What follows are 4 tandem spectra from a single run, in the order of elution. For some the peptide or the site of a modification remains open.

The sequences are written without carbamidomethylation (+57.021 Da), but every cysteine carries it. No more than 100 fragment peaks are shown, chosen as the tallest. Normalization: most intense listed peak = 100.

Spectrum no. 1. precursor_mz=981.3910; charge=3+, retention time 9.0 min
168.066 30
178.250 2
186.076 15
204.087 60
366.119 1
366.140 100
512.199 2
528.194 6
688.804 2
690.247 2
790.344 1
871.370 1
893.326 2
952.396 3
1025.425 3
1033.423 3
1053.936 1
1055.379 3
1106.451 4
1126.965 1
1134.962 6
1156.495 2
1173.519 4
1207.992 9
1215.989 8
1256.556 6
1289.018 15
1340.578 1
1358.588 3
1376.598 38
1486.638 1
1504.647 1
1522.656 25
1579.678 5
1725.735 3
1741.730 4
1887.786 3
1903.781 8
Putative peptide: unknown

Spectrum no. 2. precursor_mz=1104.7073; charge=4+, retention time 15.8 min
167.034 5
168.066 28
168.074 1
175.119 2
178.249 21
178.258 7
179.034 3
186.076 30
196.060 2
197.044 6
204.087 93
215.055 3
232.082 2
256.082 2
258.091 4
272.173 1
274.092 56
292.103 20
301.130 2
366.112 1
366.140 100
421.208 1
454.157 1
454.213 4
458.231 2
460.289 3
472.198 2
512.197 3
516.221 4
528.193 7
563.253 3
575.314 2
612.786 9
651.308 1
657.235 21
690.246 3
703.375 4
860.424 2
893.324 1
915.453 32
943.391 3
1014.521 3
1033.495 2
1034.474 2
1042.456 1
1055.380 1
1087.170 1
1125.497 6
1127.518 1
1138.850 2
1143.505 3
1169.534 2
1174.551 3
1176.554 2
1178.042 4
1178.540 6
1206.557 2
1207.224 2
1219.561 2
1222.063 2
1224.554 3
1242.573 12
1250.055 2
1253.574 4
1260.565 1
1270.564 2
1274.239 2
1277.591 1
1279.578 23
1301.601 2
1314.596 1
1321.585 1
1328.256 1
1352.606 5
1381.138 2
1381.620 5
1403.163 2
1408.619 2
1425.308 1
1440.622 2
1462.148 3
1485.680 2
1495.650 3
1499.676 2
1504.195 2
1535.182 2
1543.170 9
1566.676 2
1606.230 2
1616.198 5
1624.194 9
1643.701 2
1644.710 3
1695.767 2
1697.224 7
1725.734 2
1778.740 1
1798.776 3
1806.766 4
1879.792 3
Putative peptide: GLTFQQN[+2059.7349]ASSM[+15.9949]CVPDQDTAIR at M+1 (prob. 0.90)
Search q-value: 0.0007; Order not shown by the fragments: G1-T3, F4-N7, P14-D15, T18-I20
What each peak is: [(366.14, "HexHexNAc oxonium"), (204.09, "HexNAc oxonium"), (274.09, "NeuAc-H2O oxonium"), (915.45, "y8"), (186.08, "HexNAc-H2O oxonium"), (168.07, "HexNAc-2H2O oxonium"), (1279.58, "Y1++"), (657.24, "HexHexNAcNeuAc oxonium"), (292.10, "NeuAc oxonium"), (1543.17, "Y4++"), (1624.19, "Y5++"), (528.19, "Hex2HexNAc oxonium"), (1178.54, "Y0++ 13C"), (1352.61, "Y1+Fuc++"), (703.38, "y6"), (1178.04, "Y0++"), (460.29, "y4"), (1174.55, "y10"), (1462.15, "Y3++"), (1495.65, "y13"), (512.20, "HexHexNAcFuc oxonium"), (1014.52, "y9"), (1440.62, "b13"), (1408.62, "y12"), (860.42, "b8"), (458.23, "y8++"), (1566.68, "y14"), (575.31, "y5"), (175.12, "y1"), (1321.59, "y11"), (1042.46, "y18++")]

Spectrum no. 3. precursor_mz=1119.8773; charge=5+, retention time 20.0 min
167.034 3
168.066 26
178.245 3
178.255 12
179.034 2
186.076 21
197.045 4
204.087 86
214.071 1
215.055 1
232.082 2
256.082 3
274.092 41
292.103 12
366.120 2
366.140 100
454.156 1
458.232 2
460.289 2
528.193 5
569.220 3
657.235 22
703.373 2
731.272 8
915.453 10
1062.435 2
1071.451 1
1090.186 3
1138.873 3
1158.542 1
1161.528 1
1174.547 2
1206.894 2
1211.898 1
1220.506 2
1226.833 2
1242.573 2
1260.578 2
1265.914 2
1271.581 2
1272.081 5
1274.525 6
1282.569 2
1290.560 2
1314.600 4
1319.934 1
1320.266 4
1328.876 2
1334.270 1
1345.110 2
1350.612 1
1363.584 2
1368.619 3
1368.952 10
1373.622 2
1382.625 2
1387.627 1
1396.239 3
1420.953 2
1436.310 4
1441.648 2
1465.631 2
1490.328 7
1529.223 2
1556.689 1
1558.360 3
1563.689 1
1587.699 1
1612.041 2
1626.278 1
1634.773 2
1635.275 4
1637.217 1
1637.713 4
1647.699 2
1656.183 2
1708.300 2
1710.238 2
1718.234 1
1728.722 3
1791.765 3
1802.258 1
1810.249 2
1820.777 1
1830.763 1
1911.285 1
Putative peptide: unassigned

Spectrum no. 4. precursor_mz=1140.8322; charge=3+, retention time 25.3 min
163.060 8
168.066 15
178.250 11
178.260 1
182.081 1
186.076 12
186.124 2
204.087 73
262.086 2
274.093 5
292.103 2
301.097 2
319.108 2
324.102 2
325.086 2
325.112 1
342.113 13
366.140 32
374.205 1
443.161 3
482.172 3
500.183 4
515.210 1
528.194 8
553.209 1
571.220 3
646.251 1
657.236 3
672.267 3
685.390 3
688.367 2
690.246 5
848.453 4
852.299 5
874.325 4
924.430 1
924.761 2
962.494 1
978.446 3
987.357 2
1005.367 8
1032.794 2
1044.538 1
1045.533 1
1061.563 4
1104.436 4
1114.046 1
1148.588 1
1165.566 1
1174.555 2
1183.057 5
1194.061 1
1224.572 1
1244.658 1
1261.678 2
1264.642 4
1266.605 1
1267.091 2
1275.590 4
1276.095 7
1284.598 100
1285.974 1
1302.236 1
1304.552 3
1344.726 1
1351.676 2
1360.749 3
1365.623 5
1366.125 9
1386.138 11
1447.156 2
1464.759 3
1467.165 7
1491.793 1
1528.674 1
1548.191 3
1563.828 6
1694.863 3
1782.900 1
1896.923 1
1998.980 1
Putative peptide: STGKPTLYNVSLVMSDTAGTCY plus an N-glycan near 1054 Da; its composition is open, taking the precursor as the M+1 isotope peak (prob. 0.90)
What each peak is: [(1284.60, "Y1++"), (204.09, "HexNAc oxonium"), (366.14, "HexHexNAc oxonium"), (168.07, "HexNAc-2H2O oxonium"), (342.11, "y2"), (186.08, "HexNAc-H2O oxonium"), (1386.14, "Y2++"), (1005.37, "y9"), (528.19, "Hex2HexNAc oxonium"), (1467.17, "Y3++"), (1183.06, "Y0++"), (1061.56, "b10"), (1104.44, "y10"), (874.33, "y8"), (500.18, "y4"), (848.45, "b8"), (1360.75, "b13"), (1304.55, "y12"), (978.45, "Y3+++"), (571.22, "y5"), (1548.19, "Y4++"), (482.17, "y4-H2O"), (672.27, "y6"), (443.16, "y3"), (685.39, "b7"), (324.10, "y2-H2O"), (924.76, "Y2+++ 13C"), (1261.68, "b12"), (262.09, "int(TC)"), (186.12, "int(GK)"), (319.11, "int(GTC)"), (301.10, "int(GTC-H2O)"), (688.37, "int(PTLYNV)"), (987.36, "y9-H2O"), (553.21, "y5-H2O"), (1491.79, "b14"), (182.08, "y1"), (1148.59, "b11"), (962.49, "b9"), (1045.53, "b10-NH3 13C"), (1244.66, "b12-NH3"), (1044.54, "b10-NH3"), (924.43, "Y2+++"), (374.21, "b4")]

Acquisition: Sample from Homo sapiens. Protein cleavage by trypsin. Tandem mass spectra were obtained on Orbitrap Fusion Lumos by means of HCD fragmentation.